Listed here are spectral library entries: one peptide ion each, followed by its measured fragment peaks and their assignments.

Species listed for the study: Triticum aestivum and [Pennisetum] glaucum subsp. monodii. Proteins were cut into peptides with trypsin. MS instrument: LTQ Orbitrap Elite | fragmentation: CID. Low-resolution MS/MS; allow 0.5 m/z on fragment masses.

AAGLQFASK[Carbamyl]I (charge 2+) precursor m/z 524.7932
224.24/9
241.11/6
242.24/7
259.18/11
285.27/6
286.29/12 = y2-NH3
303.19/14 = y2
313.19/22 = b4
330.25/6
331.22/5
359.24/12
373.29/22 = y3-NH3
380.00/5
390.25/51 = y3
394.24/6
396.39/11
410.64/6
415.08/6
424.43/13 = b5-NH3
425.41/6
437.35/7
441.63/96
443.33/7 = y4-H2O
444.29/9 = y4-NH3
450.50/58
459.32/24
460.32/10
461.30/26 = y4
462.22/14
471.70/7
477.43/6
484.63/7
493.27/18
494.33/12
531.56/5
543.38/5
571.32/8 = b6-NH3
588.40/48 = b6
589.32/11 = b6 iso1
590.40/5
591.40/23 = y5-NH3
608.41/58 = y5
609.53/7 = y5 iso1
631.50/8 = a7
633.20/5
641.58/11
642.43/7
659.50/100 = b7
660.62/14 = b7 iso1
719.51/8 = y6-NH3
728.43/10 = b8-H2O
729.57/8
736.44/17 = y6
745.47/10
746.50/20 = b8
747.42/10 = b8 iso1
804.65/7
882.57/8
883.56/12
899.46/7 = b9-H2O
900.65/53
901.74/9
917.63/54 = b9
918.63/26 = b9 iso1
Assignment confidence: 0.90

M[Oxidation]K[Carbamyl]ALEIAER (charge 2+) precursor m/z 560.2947
174.93/17
271.05/12
273.99/29
299.02/25
302.18/21 = b2-NH3
316.08/34
319.06/18 = b2
373.19/24 = b3-NH3
374.13/13
375.10/37 = y3
386.21/13
390.10/12 = b3
413.16/12
424.14/100
429.22/22
437.20/14
445.73/12
460.27/27
465.83/30
483.56/12
485.07/16
486.36/18
487.57/34
488.34/67 = y4
489.42/12 = y4 iso1
491.75/12
497.38/16
498.30/12
501.81/12
502.67/16
503.34/13 = b4
504.14/17
505.53/14
507.19/25
509.26/18
510.42/12
513.12/14
516.33/37
517.30/20
519.94/81
521.34/12
524.30/15
525.18/21
528.35/40
529.25/28
529.97/30
531.10/16
533.53/23
575.36/24
598.38/15
617.34/71 = y5
618.37/23 = y5 iso1
632.44/14 = b5
679.29/34
690.33/72
691.33/34
692.28/13
730.49/84 = y6
731.38/27 = y6 iso1
801.40/91 = y7
802.39/36 = y7 iso1
803.42/53
804.40/25
847.41/23
Assignment confidence: 0.90